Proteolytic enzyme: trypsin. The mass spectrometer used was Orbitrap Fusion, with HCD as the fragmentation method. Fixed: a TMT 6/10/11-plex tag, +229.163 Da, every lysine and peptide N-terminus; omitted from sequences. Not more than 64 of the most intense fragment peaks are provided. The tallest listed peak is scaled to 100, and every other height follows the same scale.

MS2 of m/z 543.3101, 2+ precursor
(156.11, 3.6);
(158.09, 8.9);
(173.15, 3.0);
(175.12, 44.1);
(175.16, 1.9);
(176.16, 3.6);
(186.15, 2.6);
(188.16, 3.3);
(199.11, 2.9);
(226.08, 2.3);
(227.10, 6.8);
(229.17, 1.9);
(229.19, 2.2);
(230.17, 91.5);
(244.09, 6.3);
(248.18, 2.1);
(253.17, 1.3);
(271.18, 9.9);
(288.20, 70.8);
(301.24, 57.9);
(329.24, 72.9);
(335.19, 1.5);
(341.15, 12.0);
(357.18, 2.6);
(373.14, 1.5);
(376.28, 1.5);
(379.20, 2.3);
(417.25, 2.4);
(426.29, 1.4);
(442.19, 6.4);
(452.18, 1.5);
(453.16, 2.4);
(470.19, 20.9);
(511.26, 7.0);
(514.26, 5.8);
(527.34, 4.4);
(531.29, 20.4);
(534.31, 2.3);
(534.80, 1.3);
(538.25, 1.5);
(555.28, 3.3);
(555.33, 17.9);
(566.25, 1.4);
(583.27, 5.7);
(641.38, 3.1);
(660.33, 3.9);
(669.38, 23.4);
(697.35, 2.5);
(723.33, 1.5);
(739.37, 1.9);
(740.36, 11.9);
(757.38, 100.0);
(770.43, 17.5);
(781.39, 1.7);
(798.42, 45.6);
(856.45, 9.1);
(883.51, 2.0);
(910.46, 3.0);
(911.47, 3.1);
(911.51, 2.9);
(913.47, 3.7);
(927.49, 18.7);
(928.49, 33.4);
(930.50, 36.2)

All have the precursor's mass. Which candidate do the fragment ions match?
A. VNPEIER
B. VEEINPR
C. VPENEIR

C, that is, VPENEIR. b and y ions with a match: 7 for A, 5 for B and 13 for C.

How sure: 0.99
Annotated peaks: 158.09 y1-NH3 | 175.12 y1 | 199.11 internal PE-CO | 226.08 internal EN-H2O | 227.10 internal PE | 230.17 tag ion | 244.09 internal EN | 271.18 y2-NH3 | 288.20 y2 | 301.24 a1 | 329.24 b1 | 341.15 internal PEN | 357.18 internal NEI | 373.14 internal ENE | 379.20 y6²⁺ | 417.25 y3 | 426.29 b2 | 470.19 internal PENE | 514.26 y4-NH3 | 527.34 a3 | 531.29 y4 | 534.31 p-H2O²⁺ | 534.80 p-NH3²⁺ | 555.33 b3 | 583.27 internal PENEI | 641.38 a4 | 660.33 y5 | 669.38 b4 | 739.37 y6-H2O | 740.36 y6-NH3 | 757.38 y6 | 770.43 a5 | 781.39 b5-NH3 | 798.42 b5 | 883.51 a6 | 911.51 b6